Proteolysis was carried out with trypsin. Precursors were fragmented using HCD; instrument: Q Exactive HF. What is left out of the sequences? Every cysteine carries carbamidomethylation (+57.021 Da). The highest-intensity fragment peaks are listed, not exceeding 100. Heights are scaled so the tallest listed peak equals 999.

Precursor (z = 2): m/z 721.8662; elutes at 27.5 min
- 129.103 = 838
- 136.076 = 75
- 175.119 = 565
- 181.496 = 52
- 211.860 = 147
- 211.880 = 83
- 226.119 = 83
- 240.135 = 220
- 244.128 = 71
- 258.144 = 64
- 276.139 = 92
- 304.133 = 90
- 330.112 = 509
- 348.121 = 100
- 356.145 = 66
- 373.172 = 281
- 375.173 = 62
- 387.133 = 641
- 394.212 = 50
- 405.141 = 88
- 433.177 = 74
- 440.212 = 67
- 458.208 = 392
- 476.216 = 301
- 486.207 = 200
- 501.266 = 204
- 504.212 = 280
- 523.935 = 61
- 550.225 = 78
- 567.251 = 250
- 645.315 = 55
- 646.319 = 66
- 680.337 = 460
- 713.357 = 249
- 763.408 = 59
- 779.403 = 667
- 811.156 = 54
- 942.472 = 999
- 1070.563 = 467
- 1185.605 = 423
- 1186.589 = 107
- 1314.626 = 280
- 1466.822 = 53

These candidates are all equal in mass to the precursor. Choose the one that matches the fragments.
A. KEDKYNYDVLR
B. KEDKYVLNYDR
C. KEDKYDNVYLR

KEDKYVLNYDR, listed as B.

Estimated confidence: 0.99
Ion assignments: 136.076 is Imm-Y, 175.119 is y_1, 240.135 is b_2-18, 244.128 is int(DK), 258.144 is b_2, 356.145 is b_3-17, 373.172 is b_3, 501.266 is b_4, 550.225 is y_4-17, 567.251 is y_4, 646.319 is b_5-18, 680.337 is y_5, 713.357 is precursor-17^2, 763.408 is b_6, 779.403 is y_6, 942.472 is y_7, 1070.563 is y_8, 1314.626 is y_10